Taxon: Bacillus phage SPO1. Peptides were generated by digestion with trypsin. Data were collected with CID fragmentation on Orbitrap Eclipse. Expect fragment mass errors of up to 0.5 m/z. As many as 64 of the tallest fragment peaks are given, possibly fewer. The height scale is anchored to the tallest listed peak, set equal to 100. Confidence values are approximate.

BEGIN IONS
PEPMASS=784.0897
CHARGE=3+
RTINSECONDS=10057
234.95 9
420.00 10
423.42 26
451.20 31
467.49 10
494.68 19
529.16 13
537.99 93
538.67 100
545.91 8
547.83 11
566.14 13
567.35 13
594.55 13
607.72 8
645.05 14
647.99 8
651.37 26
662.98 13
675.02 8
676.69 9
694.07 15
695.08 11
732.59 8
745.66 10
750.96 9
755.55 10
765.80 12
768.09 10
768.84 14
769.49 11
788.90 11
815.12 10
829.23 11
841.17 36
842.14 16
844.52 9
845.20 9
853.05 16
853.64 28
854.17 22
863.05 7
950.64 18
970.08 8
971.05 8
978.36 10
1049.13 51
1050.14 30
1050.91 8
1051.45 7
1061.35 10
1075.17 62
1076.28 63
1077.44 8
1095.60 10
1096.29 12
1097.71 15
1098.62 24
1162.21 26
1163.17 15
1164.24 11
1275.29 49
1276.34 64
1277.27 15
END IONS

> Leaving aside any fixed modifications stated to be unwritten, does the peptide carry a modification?
Yes. Modification(s): a TMTpro tag on the N-terminus and a TMTpro tag on K15.

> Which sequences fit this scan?
* (tmtpro)-DQDSLADIIPHFQDK(tmtpro) [secure]

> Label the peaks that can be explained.
420.00 (b_1), 451.20 (y_1), 537.99 (y_6^2+), 547.83 (b_2), 566.14 (y_2), 594.55 (y_7^2+), 645.05 (b_3-H2O), 651.37 (y_8^2+), 662.98 (b_3), 694.07 (y_3), 755.55 (b_11^2+), 841.17 (y_4), 842.14 (y_4 isotope), 844.52 (y_12^2+), 863.05 (b_5), 950.64 (b_14^2+), 978.36 (y_5), 1049.13 (b_7), 1050.14 (b_7 isotope), 1075.17 (y_6), 1162.21 (b_8), 1163.17 (b_8 isotope), 1275.29 (b_9)